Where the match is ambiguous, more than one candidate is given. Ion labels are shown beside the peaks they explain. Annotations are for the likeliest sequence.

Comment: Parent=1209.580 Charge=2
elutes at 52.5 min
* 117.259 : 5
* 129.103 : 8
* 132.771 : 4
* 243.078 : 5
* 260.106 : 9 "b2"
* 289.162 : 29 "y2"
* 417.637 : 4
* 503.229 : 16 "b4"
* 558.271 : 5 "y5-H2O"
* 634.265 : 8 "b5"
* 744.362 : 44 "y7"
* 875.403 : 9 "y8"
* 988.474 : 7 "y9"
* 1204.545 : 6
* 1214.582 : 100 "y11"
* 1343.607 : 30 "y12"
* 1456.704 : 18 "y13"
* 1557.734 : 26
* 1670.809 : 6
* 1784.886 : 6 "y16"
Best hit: VC(+57.02)KDMNLTLEPEIMPAATDNR
How sure: 0.99
Other contenders: -
Modified residues: carbamidomethylation on C2 | Molecular formula: C100H168N28O35S3 | Calculated monoisotopic mass: 2417.1389 Da | Intensity explained: 82% | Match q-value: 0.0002 | Protein: Aminoacylase-1 (ACY1, Q03154) | Measured neutral mass: 2417.145 Da | Order not fixed by the main ion series: V1-C2, K3-D4, N6-T8, P11-E12, P15-D19, N20-R21

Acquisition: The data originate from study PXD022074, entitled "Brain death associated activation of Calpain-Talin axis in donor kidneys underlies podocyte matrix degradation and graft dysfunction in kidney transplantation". Sample source (organism): Homo sapiens. The sample: run type: fraction series; material: kidney cortex biopsy, pooled; fraction: gel slice 15. Enzymatic digestion was performed using trypsin. The spectra were recorded on Q Exactive HF.